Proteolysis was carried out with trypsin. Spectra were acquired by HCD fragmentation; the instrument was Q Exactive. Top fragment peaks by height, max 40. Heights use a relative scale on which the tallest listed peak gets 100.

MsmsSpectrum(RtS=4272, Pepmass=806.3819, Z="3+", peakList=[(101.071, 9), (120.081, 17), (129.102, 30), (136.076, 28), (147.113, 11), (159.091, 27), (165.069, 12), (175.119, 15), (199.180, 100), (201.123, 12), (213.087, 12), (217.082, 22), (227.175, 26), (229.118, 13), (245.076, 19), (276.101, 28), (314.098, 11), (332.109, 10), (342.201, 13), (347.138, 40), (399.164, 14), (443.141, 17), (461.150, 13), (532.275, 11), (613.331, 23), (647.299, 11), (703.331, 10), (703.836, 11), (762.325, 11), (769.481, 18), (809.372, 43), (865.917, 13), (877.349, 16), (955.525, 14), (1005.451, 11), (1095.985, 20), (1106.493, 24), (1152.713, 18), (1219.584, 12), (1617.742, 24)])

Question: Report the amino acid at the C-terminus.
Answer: Arginine, i.e. R.

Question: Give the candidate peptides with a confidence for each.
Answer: {"LIDESELPDWLTKDDDEVER": "confident, 99%"}

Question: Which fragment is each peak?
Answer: 175.119 [y1]; 532.275 [y4]; 647.299 [y5]; 762.325 [y6]; 877.349 [y7]; 1005.451 [y8]; 1106.493 [y9]; 1219.584 [y10]; 703.331 [y11^2]; 1617.742 [y13]; 809.372 [y13^2]; 865.917 [y14^2]; 1095.985 [y18^2]; 227.175 [b2]; 342.201 [b3]; 199.180 [a2]; 201.123 [int ID-28]; 213.087 [int PD]; 217.082 [int ES]; 229.118 [int ID]; 245.076 [int DE]; 314.098 [int DES-18]; 332.109 [int DES]; 399.164 [int PDW]; 461.150 [int DESE]; 159.091 [immonium W]; 703.836 [y11^2 M+1]

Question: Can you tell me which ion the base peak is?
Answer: That's a2 at m/z 199.180, in other words the first 2 residues (LI), charge 1+, minus CO.

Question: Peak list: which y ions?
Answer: y1, y4, y5, y6, y7, y8, y9, y10, y11, y13, y14 and y18.